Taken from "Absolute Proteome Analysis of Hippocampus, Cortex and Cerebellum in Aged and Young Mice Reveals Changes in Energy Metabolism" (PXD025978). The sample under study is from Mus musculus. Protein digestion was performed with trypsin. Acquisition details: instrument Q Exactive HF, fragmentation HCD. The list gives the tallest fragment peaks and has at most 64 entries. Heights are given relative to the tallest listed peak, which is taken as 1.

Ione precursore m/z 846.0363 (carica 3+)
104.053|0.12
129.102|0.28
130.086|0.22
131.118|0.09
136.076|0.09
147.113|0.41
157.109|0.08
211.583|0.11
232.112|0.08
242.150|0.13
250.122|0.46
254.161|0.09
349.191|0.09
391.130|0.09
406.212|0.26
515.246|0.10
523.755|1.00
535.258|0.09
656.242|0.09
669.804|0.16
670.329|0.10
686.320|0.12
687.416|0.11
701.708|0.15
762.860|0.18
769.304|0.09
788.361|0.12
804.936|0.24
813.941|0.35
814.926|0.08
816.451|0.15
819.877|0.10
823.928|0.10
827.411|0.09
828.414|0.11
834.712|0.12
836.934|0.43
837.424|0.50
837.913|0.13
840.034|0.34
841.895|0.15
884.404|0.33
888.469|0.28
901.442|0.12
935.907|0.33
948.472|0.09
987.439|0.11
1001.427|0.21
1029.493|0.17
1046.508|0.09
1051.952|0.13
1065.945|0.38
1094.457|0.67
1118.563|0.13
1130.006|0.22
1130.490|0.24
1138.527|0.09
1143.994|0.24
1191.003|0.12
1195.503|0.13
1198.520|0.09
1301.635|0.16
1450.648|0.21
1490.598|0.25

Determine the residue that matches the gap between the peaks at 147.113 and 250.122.
For a gap of 103.009, the match is cysteine (C), with residue mass 103.009.

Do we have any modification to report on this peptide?
Nope.

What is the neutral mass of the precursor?
A neutral mass of 2535.087 Da follows from (m/z − 1.00728) × 3.

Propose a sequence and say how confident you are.
#1 RPEGRTYADYESVNECMEGVCK	0.99

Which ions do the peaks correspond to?
147.113 y1 | 250.122 y2 | 349.191 y3 | 406.212 y4 | 535.258 y5 | 769.304 y7 | 1490.598 y13 | 254.161 b2 | 1046.508 b9 | 523.755 b9++ | 669.804 b11++ | 762.860 b13++ | 819.877 b14++ | 884.404 b15++ | 935.907 b16++ | 1001.427 b17++ | 1065.945 b18++ | 1094.457 b19++ | 1143.994 b20++ | 1195.503 b21++ | 129.102 y1-H2O | 130.086 y1-NH3 | 232.112 y2-H2O | 515.246 b9-NH3++ | 840.034 prec-H2O+++ | 104.053 imm(M) | 136.076 imm(Y)

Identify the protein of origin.
Enhancer of rudimentary homolog (Erh, P84089), residues 13 to 34.

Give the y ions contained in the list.
y1, y2, y3, y4, y5, y7 and y13.